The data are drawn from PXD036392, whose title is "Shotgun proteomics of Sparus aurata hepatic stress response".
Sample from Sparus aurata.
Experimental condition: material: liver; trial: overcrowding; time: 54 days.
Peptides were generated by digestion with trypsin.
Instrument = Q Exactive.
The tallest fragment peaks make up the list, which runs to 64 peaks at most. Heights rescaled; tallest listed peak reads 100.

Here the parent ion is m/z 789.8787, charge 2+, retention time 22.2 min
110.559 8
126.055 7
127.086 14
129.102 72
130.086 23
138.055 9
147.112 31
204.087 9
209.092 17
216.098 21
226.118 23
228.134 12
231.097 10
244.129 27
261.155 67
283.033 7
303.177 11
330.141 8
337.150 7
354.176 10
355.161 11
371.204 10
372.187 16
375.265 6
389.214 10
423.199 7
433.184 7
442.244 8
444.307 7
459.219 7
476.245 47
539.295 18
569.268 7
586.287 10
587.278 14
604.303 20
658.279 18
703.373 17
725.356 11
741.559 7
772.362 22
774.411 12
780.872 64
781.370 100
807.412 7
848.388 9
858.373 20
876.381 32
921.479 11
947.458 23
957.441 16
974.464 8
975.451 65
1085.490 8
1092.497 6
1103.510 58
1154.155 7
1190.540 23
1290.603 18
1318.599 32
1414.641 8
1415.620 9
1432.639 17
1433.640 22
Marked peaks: 147.11 -> y_1; 261.16 -> y_2; 389.21 -> y_3; 476.25 -> y_4; 604.30 -> y_5; 703.37 -> y_6; 774.41 -> y_7; 921.48 -> y_8; 539.30 -> y_9++; 725.36 -> y_12++; 658.28 -> b_5; 876.38 -> b_7; 975.45 -> b_8; 1103.51 -> b_9; 1190.54 -> b_10; 1318.60 -> b_11; 1432.64 -> b_12; 129.10 -> y_1-H2O; 130.09 -> y_1-NH3; 244.13 -> y_2-NH3; 371.20 -> y_3-H2O; 372.19 -> y_3-NH3; 459.22 -> y_4-NH3; 586.29 -> y_5-H2O; 587.28 -> y_5-NH3; 858.37 -> b_7-H2O; 957.44 -> b_8-H2O; 1085.49 -> b_9-H2O; 1414.64 -> b_12-H2O; 1415.62 -> b_12-NH3; 231.10 -> a_2; 848.39 -> a_7; 947.46 -> a_8; 1290.60 -> a_11; 780.87 -> precursor-H2O++; 781.37 -> precursor-NH3++; 216.10 -> int QS; 228.13 -> int VQ; 330.14 -> int SQN; 1433.64 -> b_12 isotope
Interpretation: EEQDRFAVQSQNK (high, 99%)
Mods: none; Elemental formula: C65H103N21O25; Calculated mass: 1577.7434 Da; Share of listed intensity explained: 81%; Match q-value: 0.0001; Observed mass: 1577.743 Da